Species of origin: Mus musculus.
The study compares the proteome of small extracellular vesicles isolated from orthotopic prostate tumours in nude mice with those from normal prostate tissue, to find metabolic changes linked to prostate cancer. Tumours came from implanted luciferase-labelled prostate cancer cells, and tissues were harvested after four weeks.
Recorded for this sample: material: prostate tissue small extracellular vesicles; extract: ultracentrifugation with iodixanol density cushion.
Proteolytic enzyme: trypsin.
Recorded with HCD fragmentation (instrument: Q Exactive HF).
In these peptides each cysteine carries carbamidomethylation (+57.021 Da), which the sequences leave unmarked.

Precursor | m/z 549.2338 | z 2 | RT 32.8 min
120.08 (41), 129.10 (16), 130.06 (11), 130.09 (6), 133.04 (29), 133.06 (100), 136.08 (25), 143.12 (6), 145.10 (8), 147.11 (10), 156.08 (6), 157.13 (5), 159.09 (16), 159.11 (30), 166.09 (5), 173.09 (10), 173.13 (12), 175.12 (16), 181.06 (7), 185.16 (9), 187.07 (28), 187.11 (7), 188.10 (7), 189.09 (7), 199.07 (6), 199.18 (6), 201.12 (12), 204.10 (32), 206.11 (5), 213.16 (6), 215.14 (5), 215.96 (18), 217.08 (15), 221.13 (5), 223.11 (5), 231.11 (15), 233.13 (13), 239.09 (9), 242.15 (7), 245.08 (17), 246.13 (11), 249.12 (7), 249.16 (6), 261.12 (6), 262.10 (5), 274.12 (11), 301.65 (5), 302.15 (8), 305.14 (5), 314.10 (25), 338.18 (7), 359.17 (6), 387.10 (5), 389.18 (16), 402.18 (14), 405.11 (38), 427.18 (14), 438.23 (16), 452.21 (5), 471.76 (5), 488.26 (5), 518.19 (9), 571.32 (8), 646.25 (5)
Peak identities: 133.06 is y1, 204.10 is y2, 305.14 is y3, 452.21 is y4, 245.08 is b2, 405.11 is b3, 518.19 is b4, 646.25 is b5, 187.07 is y2-NH3, 387.10 is b3-H2O, 217.08 is a2, 402.18 is internal-CLQ, 120.08 is imm. F, 133.04 is imm. C(cam)
Assignment: DECLQFTAN - 99%
Calculated mass: 1096.4495 Da | Error: +3.2 ppm | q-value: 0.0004 | Protein match: Proteasome subunit beta type-6 (Psmb6, Q60692) | Precursor neutral mass: 1096.453 Da | Order not fixed by the main ion series: D1-E2